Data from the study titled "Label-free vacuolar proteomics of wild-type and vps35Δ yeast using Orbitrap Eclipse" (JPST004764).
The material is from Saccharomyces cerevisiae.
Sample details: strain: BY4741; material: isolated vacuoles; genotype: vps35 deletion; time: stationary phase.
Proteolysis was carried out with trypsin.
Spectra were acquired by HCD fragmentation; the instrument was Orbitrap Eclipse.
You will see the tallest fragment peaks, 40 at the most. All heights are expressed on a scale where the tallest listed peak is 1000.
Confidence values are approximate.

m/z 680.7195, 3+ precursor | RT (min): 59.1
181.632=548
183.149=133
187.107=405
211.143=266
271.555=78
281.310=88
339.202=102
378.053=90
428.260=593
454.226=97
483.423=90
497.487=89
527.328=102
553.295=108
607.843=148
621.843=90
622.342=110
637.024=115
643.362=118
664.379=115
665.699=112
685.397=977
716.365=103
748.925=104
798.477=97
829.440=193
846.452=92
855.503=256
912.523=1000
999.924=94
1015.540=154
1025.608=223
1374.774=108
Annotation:
428.26,y4
527.33,y5
685.40,y7
798.48,y8
855.50,y9
912.52,y10
1025.61,y11
1374.77,y13
211.14,b2
829.44,b7
1015.54,b8
621.84,b11(2+)
183.15,a2
339.20,PLQ internal
454.23,PLQD internal
553.30,PLQDV internal
622.34,b11(2+) isotope
Match: LPLQDVYK(+58.01)IGGIGTVPVGR
Chance of being right: 75%